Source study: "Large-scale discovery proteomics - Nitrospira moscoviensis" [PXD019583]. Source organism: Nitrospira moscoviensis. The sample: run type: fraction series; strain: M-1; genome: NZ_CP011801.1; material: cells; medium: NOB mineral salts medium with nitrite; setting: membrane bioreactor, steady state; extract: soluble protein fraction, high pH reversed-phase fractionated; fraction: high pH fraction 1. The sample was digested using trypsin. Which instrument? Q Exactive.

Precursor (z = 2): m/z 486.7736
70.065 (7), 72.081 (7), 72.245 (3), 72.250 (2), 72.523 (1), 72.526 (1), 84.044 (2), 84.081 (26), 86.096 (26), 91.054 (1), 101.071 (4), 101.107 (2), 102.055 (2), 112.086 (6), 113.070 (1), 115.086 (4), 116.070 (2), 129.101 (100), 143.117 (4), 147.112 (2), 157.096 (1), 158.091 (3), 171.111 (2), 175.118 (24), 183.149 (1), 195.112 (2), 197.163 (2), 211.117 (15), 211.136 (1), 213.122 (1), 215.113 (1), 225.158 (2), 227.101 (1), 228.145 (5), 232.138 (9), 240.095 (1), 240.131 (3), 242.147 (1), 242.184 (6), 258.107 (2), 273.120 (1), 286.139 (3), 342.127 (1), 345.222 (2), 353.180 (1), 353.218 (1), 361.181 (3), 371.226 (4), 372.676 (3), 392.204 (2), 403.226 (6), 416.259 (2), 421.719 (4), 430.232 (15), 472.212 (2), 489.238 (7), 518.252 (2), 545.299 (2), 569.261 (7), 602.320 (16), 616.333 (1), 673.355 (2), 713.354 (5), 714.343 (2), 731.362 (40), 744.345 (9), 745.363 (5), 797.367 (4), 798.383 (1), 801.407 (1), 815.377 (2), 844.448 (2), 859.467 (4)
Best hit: IKEIQEGR
Chance of being right: 99%
Mods: none
Molecular formula: C41H73N13O14
Theoretical neutral mass: 971.5400 Da
Precursor mass error: -7.5 ppm
Bond coverage: 7 of 7
Source protein: Ferredoxin (NITMOv2_0694, A0A0K2G870)
Residues: 206-213
Order not fixed by the main ion series: none
Assignments:
ion	m/z
imm(E-H2O)	84.044
imm(K-NH3)	84.081
imm(L/I)	86.096
imm(Q)	101.071
imm(K)	101.107
imm(E)	102.055
imm(R-NH3)	112.086
y1-NH3	158.091
y1	175.118
y2-NH3	215.113
b2-NH3	225.158
y2	232.138
b2	242.184
b3-H2O	353.218
y3	361.181
b3	371.226
y7-NH3^2	421.719
y7^2	430.232
y4-NH3	472.212
y4	489.238
y5	602.320
y6-H2O	713.354
y6	731.362
Apparently also in the isolation window: ARPEDIDR [z=2] - b2 228.145, y3 403.226, y4 518.252, b5 569.261, y6 744.345, b7 797.367